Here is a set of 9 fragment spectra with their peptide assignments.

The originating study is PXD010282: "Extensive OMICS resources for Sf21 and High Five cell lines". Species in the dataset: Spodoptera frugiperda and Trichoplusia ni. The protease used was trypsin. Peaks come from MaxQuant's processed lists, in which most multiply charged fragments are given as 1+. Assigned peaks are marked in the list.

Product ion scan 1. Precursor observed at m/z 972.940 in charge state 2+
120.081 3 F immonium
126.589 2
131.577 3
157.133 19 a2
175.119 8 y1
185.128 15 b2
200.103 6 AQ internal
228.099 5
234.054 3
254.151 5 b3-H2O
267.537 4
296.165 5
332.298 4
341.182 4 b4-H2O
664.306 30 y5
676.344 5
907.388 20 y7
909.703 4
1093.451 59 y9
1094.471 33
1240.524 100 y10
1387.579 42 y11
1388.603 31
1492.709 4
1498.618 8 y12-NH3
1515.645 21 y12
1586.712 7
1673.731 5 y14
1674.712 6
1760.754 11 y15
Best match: AISSAQFFGEQDSSWER, 0.99

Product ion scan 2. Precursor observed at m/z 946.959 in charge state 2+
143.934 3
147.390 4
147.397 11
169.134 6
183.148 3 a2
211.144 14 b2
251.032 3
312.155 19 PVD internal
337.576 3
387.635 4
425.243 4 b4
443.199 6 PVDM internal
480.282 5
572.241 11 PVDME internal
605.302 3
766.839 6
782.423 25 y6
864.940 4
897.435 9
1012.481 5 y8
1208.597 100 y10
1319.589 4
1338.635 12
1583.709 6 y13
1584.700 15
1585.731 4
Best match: LPVDMEPVDDSPIYFR, 0.90

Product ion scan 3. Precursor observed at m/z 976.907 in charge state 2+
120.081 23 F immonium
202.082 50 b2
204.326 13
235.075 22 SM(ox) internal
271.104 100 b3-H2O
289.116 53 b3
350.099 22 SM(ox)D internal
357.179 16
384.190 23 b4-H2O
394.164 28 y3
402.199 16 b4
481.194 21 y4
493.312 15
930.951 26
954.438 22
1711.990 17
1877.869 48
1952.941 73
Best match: SNSISFDESQETFSM(ox)DL, 0.90

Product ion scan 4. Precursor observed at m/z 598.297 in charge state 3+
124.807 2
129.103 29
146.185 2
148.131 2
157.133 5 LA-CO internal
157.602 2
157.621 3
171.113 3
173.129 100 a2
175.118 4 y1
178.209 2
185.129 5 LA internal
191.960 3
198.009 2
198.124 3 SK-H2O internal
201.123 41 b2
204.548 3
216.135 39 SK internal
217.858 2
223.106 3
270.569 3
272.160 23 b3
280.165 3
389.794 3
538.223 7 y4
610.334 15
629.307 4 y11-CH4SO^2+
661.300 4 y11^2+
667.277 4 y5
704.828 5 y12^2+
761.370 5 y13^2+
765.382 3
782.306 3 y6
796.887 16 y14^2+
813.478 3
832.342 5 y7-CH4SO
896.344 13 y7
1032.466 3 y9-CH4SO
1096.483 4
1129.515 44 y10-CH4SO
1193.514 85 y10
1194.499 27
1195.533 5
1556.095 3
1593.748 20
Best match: SLAISKPTVNDEDM(ox)TR, 0.99

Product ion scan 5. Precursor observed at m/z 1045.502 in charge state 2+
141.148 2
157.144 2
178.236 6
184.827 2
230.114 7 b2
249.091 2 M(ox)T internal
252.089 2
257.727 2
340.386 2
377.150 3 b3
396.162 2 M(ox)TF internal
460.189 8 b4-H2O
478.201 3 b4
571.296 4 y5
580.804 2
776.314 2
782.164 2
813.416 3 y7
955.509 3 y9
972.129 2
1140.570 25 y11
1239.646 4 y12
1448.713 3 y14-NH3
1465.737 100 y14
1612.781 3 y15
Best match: TQM(ox)TFPEVGQAALENGPQR, 0.99

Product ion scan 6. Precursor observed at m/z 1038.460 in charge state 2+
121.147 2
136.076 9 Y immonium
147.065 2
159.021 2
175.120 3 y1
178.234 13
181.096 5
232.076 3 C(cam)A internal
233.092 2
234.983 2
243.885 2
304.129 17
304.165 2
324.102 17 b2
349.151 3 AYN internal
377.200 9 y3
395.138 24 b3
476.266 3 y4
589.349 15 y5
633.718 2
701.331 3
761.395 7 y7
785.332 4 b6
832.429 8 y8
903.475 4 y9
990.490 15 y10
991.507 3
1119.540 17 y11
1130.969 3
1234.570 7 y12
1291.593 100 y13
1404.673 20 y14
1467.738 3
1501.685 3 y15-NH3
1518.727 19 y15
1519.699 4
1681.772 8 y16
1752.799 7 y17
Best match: YC(cam)AYNIGDESAAGDLVAMR, 0.99

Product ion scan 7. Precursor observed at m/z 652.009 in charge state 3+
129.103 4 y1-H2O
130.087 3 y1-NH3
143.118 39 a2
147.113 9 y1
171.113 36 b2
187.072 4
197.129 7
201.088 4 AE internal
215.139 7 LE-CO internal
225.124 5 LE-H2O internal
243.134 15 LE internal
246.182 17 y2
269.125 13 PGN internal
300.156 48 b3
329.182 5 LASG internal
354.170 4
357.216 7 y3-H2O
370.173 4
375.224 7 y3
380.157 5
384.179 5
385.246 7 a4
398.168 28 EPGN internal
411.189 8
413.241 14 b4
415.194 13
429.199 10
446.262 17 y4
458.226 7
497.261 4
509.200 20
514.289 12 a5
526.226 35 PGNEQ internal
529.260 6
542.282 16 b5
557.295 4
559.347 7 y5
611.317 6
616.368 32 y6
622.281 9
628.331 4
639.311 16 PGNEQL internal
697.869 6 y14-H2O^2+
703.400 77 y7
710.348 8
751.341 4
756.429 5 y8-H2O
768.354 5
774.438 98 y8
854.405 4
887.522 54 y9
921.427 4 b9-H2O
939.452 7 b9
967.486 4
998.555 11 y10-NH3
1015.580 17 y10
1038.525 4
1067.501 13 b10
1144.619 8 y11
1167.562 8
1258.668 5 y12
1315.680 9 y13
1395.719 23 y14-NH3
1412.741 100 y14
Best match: GLELEPGNEQLASGLAEVK, 0.99

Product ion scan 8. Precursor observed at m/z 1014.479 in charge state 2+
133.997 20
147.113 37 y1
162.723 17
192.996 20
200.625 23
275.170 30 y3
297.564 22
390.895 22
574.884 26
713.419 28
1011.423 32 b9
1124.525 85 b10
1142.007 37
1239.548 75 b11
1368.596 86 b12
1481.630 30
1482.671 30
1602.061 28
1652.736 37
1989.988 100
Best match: (pyro)-QAEAERDDLLDELNSAAGK, 0.90

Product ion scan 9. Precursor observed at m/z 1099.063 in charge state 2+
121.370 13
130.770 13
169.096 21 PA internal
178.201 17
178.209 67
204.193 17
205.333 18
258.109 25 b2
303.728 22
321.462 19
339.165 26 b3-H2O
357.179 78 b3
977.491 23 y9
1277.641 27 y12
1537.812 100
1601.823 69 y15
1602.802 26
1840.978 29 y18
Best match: QEVPAAPVQSNVVSDIM(ox)ATPK, 0.90